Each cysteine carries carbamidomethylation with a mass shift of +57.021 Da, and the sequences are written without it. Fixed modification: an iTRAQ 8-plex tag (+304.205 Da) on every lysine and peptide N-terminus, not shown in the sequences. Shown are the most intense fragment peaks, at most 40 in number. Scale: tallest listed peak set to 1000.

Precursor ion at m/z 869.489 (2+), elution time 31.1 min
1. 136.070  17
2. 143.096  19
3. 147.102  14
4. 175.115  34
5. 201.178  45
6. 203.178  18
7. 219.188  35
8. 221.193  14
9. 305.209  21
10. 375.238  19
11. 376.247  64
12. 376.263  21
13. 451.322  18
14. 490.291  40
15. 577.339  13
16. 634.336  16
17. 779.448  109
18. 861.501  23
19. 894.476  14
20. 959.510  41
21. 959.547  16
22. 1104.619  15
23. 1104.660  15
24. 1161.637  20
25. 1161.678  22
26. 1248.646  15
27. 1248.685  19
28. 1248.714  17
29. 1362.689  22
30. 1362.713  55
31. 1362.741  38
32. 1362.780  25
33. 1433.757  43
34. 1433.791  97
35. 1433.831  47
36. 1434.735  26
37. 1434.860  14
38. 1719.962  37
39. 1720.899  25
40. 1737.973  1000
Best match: ANSGPLDQYLSLR
Reliability: 99%
Mods: only the fixed ones
Molecular formula: C69[13C]7H124N21[15N]O24
Intensity explained: 21%
Backbone bonds with an ion: 7 of 12
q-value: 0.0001
Precursor neutral mass: 1736.963 Da
Order taken from the database: P5-L6, Q8-L10, S11-R13
Fragment annotation: y3 375.238, y6 779.448, y7 894.476, y9 1104.619, y10 1161.637, y11 1248.646, y12 1362.713, b1 376.247, b2 490.291, b3 577.339, b4 634.336, b7 959.510, b11-NH3 1433.757

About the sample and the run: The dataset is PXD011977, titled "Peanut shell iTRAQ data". Species: Arachis hypogaea. Sample conditions: run type: fraction series; material: shell; extract: high-pH reversed-phase peptide fraction; itraq channels: mixed treatment conditions. The digesting enzyme was trypsin. The experiment used TripleTOF 5600 as its mass spectrometer.